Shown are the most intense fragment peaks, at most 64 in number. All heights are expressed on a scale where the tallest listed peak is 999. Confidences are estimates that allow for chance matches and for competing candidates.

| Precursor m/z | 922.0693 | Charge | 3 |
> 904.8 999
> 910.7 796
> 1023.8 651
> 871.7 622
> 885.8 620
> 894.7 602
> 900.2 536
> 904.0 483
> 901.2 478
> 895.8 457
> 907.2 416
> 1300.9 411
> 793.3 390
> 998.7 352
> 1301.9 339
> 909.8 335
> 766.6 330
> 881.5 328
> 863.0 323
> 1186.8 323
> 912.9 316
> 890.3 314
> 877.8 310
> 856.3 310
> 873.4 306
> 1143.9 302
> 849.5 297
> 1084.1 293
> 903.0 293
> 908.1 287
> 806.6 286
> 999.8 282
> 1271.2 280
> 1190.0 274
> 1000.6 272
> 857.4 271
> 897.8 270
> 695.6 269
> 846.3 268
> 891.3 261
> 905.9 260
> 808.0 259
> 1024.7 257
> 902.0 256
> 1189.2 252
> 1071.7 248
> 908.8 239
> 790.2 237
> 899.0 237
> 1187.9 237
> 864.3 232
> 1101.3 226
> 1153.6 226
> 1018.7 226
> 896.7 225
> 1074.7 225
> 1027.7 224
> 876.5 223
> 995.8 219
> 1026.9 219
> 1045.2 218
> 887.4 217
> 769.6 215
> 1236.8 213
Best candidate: SNHIMWTM(+15.99)GQDFNYEQANTWFK (prob. 60%); alternatively SNHIM(+15.99)WTMGQDFNYEQANTWFK (prob. 30%)
These differ only in where the modification sits.
Fragment assignments (first sequence):
- 695.6: y5
- 766.6: y6
- 769.6: b6
- 790.2: b13++
- 846.3: y13++
- 871.7: b14++
- 894.7: y7
- 998.7: y16++
- 1023.8: y8
- 1024.7: y8 13C
- 1074.7: b9
- 1186.8: y9
- 1187.9: y9 13C
- 1300.9: y10
- 1301.9: y10 13C

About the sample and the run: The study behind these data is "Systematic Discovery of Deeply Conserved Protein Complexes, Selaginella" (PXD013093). The sample is from Selaginella moellendorffii. The sample: run type: fraction series; material: green tissue; extract: native protein extract, size exclusion chromatography; fraction: SEC fraction 20. Enzyme: trypsin. The experiment used Orbitrap Fusion Lumos as its mass spectrometer. Fragment m/z values are accurate only to about 0.5.